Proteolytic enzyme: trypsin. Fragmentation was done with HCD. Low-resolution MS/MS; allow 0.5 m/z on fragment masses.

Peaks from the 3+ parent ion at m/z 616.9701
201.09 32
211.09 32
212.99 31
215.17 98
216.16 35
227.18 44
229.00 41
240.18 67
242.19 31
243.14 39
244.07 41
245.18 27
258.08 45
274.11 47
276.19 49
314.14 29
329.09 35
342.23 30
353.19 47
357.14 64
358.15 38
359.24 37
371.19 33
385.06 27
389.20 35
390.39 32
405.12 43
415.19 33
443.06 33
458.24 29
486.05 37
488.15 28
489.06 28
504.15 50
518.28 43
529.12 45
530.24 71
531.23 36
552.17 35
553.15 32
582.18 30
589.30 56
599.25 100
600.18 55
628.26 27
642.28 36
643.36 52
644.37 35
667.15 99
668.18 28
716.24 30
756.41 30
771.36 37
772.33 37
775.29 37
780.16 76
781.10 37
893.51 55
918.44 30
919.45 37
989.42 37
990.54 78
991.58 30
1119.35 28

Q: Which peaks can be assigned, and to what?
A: b3 at 258.08, y2 at 276.19, b8++ at 415.19, y4 at 552.17, b6 at 628.26, y5 at 667.15, y5 isotope at 668.18, y6 at 780.16, y6 isotope at 781.10, y7 at 893.51

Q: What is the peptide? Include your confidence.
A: GSIEQIAEQLLDEM(ox)EK
Match confidence: 99%

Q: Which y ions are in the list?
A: y2, y4, y5, y6 and y7.

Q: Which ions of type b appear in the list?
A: b3, b6 and b8.